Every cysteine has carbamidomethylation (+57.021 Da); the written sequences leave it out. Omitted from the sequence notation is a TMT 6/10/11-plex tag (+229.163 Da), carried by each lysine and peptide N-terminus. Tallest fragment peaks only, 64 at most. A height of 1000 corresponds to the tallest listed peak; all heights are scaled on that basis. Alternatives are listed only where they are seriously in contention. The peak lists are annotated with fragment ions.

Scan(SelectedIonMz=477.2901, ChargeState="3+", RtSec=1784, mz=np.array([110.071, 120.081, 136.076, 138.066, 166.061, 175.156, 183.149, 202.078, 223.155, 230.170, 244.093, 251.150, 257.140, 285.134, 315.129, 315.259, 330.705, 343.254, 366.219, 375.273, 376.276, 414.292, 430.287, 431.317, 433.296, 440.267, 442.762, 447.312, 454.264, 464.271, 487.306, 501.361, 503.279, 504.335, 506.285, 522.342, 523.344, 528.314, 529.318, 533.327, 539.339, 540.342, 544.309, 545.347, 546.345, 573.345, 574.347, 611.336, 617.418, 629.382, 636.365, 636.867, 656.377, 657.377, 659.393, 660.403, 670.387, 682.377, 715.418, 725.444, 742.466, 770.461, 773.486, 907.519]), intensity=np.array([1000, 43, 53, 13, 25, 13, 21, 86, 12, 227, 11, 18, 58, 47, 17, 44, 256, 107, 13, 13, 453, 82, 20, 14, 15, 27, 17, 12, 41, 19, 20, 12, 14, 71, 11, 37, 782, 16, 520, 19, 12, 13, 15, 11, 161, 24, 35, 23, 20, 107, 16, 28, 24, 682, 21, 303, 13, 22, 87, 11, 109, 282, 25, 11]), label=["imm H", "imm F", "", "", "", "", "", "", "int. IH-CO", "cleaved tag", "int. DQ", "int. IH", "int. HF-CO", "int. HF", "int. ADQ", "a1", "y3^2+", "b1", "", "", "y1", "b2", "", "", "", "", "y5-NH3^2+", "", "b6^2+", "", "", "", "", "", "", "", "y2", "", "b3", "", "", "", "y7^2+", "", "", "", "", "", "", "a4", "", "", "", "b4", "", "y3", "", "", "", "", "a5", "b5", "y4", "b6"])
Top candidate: IADQIHFK
Chance of being right: 99%
Molecular formula: C61[13C]8H110N14[15N]2O16
Matched intensity: 83%
Bond coverage: 7 of 7
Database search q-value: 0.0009

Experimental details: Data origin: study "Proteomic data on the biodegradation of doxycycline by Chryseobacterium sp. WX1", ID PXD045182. The biological material was derived from Chryseobacterium sp. P567. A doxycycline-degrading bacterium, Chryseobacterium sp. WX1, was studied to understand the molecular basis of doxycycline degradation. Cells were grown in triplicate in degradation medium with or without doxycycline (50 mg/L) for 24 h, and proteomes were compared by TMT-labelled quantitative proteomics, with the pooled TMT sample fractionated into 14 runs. The sample: strain: WX1; material: cells; time: 24 h; medium: doxycycline degradation medium. Cleaved with trypsin. Setup: Orbitrap Exploris 480, HCD.